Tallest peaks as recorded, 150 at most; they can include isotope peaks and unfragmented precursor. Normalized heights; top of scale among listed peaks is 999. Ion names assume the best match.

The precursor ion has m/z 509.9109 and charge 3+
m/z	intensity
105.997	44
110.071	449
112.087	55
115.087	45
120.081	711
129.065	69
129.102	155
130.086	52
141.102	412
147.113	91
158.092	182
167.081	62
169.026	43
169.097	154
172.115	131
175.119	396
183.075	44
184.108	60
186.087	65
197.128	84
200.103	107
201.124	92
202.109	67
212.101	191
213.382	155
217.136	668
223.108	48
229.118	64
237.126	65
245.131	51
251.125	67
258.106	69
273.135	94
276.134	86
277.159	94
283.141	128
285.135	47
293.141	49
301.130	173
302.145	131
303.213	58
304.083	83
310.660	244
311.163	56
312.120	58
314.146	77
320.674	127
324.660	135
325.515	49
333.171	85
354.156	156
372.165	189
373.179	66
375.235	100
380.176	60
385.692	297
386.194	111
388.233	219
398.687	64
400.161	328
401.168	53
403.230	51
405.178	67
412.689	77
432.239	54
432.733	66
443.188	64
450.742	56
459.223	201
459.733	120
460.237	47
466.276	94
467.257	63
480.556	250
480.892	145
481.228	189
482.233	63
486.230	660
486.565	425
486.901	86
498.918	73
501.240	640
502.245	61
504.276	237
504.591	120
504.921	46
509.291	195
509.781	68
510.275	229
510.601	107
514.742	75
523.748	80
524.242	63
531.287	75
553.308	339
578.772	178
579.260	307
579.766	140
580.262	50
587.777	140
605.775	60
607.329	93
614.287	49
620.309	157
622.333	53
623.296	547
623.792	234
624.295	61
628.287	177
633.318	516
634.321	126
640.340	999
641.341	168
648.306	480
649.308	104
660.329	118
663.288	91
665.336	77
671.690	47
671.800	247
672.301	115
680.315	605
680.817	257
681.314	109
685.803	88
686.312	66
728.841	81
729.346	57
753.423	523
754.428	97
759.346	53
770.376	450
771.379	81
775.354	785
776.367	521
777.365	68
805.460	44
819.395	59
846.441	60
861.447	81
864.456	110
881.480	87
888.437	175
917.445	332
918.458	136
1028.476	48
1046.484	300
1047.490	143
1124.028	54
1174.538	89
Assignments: immonium H = 110.071 | immonium R-NH3 = 112.087 | immonium F = 120.081 | a2 = 141.102 | y1-NH3 = 158.092 | b2 = 169.097 | y1 = 175.119 | b3 = 283.141 | internal NAQ = 314.146 | y3 = 375.235 | y6(2+) = 385.692 | y6(2+) M+1 = 386.194 | internal QEF = 405.178 | internal NAQE = 443.188 | y7(2+) = 459.223 | y12(3+) = 486.230 | y12(3+) M+1 = 486.565 | y12(3+) M+2 = 486.901 | y4 = 504.276 | y8-H2O(2+) = 514.742 | y8(2+) = 523.748 | y9-H2O(2+) = 578.772 | y9-NH3(2+) = 579.260 | y9-NH3(2+) M+1 = 579.766 | y9-NH3(2+) M+2 = 580.262 | y9(2+) = 587.777 | y10-H2O(2+) = 614.287 | y10(2+) = 623.296 | y10(2+) M+1 = 623.792 | y10(2+) M+2 = 624.295 | y5 = 633.318 | y5 M+1 = 634.321 | y11-NH3(2+) = 671.800 | y11-NH3(2+) M+1 = 672.301 | y11(2+) = 680.315 | y11(2+) M+1 = 680.817 | y11(2+) M+2 = 681.314 | y12(2+) = 728.841 | y12(2+) M+1 = 729.346 | y6 = 770.376 | y6 M+1 = 771.379 | y7 = 917.445 | y8-H2O = 1028.476 | y8 = 1046.484 | y8 M+1 = 1047.490 | y9 = 1174.538
Suggested sequence: APNAQEFHEETVR
How sure: 0.99
Close rivals: -
Chemical formula: C65H98N20O23
Precursor error: -0.3 ppm
Explained intensity: 42%
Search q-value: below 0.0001
Source protein: asparagine synthase (glutamine-hydrolyzing) (SAMN05192540_2099, A0A1H4NY96)
Measured neutral mass: 1526.711 Da
Residues whose order the peaks leave open: T11-V12
Another precursor seems to contribute: SREQFQLSSYKR/3 at m/z 510.27, with y2 = 303.213 | b3 = 373.179 | y3 = 466.276 | b4 = 501.240 | y4 = 553.308 | y5 = 640.340 | b5 = 648.306 | y6 = 753.423 | b6 = 776.367 | y7 = 881.480

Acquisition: The sample was prepared from Maribacter sp. MAR_2009_72. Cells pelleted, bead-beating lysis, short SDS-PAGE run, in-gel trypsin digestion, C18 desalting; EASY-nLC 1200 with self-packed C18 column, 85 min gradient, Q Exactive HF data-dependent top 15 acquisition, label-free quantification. The sample: strain: MAR_2009_72 (DSM 29384); material: cells; medium: HaHa_100V with 0.3 g/L casamino acids; treatment: galactose; dose: 2 g/L; time: harvest at OD600 0.25. Protein cleavage by trypsin. Instrument: Q Exactive HF (fragmentation by HCD).